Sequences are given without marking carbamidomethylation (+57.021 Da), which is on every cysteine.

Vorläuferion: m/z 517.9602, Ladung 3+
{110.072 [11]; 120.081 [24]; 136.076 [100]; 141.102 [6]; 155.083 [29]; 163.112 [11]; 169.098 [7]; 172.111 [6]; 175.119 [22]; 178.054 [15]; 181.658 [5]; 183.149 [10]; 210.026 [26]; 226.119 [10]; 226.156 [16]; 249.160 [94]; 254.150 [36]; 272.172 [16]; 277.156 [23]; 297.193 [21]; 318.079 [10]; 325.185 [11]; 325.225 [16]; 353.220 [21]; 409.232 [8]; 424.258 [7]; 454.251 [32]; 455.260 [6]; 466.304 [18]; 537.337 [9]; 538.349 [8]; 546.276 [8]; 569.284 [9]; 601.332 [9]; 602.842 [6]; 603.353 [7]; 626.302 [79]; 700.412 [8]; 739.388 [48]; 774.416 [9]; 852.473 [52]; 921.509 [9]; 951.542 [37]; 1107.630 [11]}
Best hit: YIAPGVVLIGDAAHR, confident
PTMs: none | Formula: C71H114N20O19 | Calculated monoisotopic mass: 1550.8569 Da | Precursor mass error: +1.2 ppm | Intensity explained: 73% | Bonds covered: 10 of 14 | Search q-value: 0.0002 | Order not fixed by the main ion series: Y1-I2, G5-V6, A12-H14
Identified fragments: 110.072 = H immonium, 136.076 = Y immonium, 141.102 = internal-AP-28, 155.083 = internal-PG, 169.098 = internal-AP, 175.119 = y1, 226.119 = internal-APG, 249.160 = a2, 254.150 = internal-PGV, 277.156 = b2, 325.185 = internal-APGV, 353.220 = internal-PGVV, 454.251 = y4, 466.304 = internal-PGVVL, 569.284 = y5, 601.332 = b6, 602.842 = y12(2+), 626.302 = y6, 700.412 = b7, 739.388 = y7, 852.473 = y8, 951.542 = y9, 1107.630 = y11

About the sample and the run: Protein digestion was performed with trypsin. Tandem mass spectra were obtained on Q Exactive by means of HCD fragmentation.